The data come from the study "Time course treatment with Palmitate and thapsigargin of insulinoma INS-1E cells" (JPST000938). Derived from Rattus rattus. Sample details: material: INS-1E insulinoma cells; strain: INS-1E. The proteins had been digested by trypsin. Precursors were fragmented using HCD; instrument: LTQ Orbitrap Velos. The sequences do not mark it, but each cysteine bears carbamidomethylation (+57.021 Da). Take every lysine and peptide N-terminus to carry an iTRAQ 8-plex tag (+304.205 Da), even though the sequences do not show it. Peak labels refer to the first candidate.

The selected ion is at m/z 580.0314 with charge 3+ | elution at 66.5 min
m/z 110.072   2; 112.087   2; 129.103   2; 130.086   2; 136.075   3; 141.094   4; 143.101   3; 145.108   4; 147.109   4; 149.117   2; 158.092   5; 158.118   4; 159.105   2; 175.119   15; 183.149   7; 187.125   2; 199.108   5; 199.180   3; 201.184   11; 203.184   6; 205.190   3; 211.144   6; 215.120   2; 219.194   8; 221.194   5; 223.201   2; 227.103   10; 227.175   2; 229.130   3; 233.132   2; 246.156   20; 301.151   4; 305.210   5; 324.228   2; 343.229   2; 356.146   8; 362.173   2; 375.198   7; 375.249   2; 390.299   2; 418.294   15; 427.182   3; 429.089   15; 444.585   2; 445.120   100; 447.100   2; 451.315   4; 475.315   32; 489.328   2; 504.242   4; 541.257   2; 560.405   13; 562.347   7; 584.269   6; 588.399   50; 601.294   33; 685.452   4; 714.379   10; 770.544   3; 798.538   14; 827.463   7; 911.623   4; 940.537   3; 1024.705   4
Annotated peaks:
- y1 +R, 175.119
- y2 +A, 246.156
- y3 +E, 375.198
- y4 +E, 504.242
- y5 +P, 601.294
- y5^2+, 301.151
- y6 +L, 714.379
- y7 +L, 827.463
- y8 +L, 940.537
- b1 +L, 418.294
- b2 +G, 475.315
- b3 +L, 588.399
- b4 +P, 685.452
- b5 +L, 798.538
- b6 +L, 911.623
- b7 +L, 1024.705
- y1-NH3, 158.092
- y2-NH3, 229.130
- y5-NH3, 584.269
- a1, 390.299
- a3, 560.405
- a5, 770.544
- internal-LP-CO, 183.149
- internal-PE-CO, 199.108
- internal-LL-CO, 199.180
- internal-LP, 211.144
- internal-PE, 227.103
- internal-LL, 227.175
- internal-LPL, 324.228
- internal-PEE, 356.146
- internal-PEEA, 427.182
- imm R-NH3, 112.087
- tag ion, 305.210
Hits: {"LGLPLLLLPEEAR": "99%"}
Modifications: only the fixed ones
Formula: C74[13C]7H140N19[15N]O21
Monoisotopic mass: 1737.0707 Da
Explained intensity: 60%
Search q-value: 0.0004
Source protein: tRNA-splicing endonuclease subunit Sen34 (Tsen34, A0ABK0L8H2)
Location: 63-75
Measured neutral mass: 1737.072 Da
Residues whose order the peaks leave open: none